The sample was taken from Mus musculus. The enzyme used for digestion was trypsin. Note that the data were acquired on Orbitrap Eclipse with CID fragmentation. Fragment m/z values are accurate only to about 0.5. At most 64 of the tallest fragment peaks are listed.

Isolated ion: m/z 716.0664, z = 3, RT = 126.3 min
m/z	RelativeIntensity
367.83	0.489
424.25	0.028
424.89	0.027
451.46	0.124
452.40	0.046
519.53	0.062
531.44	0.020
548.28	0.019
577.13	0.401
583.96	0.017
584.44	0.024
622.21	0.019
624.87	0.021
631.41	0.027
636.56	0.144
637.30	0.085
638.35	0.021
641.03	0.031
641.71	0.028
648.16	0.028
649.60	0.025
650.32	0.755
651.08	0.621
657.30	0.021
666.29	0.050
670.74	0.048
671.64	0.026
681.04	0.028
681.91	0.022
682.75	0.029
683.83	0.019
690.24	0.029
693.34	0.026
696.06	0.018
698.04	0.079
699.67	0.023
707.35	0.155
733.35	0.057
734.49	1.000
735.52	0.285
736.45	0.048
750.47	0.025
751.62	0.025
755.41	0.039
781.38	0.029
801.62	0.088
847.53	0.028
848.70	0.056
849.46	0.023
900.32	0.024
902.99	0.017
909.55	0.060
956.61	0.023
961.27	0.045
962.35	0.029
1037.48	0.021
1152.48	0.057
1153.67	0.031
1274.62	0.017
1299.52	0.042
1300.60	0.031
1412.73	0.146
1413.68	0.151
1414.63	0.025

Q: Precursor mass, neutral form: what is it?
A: Neutral mass = 3 × (m/z − 1.00728) = 2145.177 Da.

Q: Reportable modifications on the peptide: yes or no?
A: Yes, it is modified: a TMTpro tag on the N-terminus and a TMTpro tag on K12.

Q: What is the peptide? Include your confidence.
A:
#1 (tmtpro)-FTDIQQDFLPWK(tmtpro)	99%

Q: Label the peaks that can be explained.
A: 367.83: y3^2 | 451.46: y1 | 519.53: b6^2 | 577.13: b7^2 | 637.30: y2 | 638.35: y2 isotope | 650.32: b8^2 | 707.35: b9^2 | 734.49: y3 | 735.52: y3 isotope | 755.41: b10^2 | 781.38: b4 | 847.53: y4 | 909.55: b5 | 1037.48: b6 | 1152.48: b7 | 1153.67: b7 isotope | 1299.52: b8 | 1300.60: b8 isotope | 1412.73: b9 | 1413.68: b9 isotope

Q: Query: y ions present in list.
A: y1, y2, y3 and y4.

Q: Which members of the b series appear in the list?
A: b4, b5, b6, b7, b8, b9 and b10.

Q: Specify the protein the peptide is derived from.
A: Metastasis-associated protein MTA1 (Mta1, Q8K4B0), residues 307 to 318.

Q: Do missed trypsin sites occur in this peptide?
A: No, none.